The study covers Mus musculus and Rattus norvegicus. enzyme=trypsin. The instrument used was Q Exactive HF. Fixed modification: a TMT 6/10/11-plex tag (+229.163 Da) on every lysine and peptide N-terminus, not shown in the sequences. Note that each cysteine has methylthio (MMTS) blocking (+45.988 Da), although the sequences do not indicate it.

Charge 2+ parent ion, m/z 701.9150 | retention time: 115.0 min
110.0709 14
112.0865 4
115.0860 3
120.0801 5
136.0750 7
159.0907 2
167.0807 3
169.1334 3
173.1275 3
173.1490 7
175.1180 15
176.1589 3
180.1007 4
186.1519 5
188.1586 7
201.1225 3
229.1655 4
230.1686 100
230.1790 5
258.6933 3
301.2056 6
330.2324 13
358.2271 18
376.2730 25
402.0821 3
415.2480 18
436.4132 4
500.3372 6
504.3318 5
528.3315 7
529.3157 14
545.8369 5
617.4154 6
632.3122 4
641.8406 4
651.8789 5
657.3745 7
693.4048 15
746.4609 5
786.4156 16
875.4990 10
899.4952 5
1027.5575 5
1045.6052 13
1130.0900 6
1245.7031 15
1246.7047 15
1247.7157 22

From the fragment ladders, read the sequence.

With a charge of 2+, the precursor at m/z 701.9150 amounts to 1401.815 Da as a neutral molecule.

For the y series, read from the C-terminus and start from water plus a proton (19.018):
y1 376.2730: +357.2552 = K(+229.16)
y2 504.3318: +128.0588 = Q
y3 617.4154: +113.0836 = L/I
y4 746.4609: +129.0455 = E
y5 875.4990: +129.0381 = E
y7 1045.6052: +170.1062 = maybe A + V, or G + L/I; order not shown
Delta (MH+ - last y): 357.22 = Q with the terminal +229.16

The b series goes from the N-terminus, and its starting value is a proton (1.007):
b1 358.2271: +357.2198 = Q with the terminal +229.16
b2 415.2480: +57.0209 = G
b3 528.3315: +113.0835 = L/I
b4 657.3745: +129.0430 = E
b5 786.4156: +129.0411 = E
b6 899.4952: +113.0796 = L/I
b7 1027.5575: +128.0623 = Q
MH+ minus water minus the last b ion: 357.25 = K(+229.16)

The matching sequence is QGLEELQK, which has a calculated mass of 1401.823 Da. The mass differences alone cannot distinguish L from I.

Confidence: high
Peak labels: 376.2730: y1 | 504.3318: y2 | 617.4154: y3 | 746.4609: y4 | 875.4990: y5 | 1045.6052: y7 | 358.2271: b1 | 415.2480: b2 | 528.3315: b3 | 657.3745: b4 | 786.4156: b5 | 899.4952: b6 | 1027.5575: b7 | 330.2324: a1 | 500.3372: a3 | 693.4048: precursor-NH3^2 | 230.1686: whole tag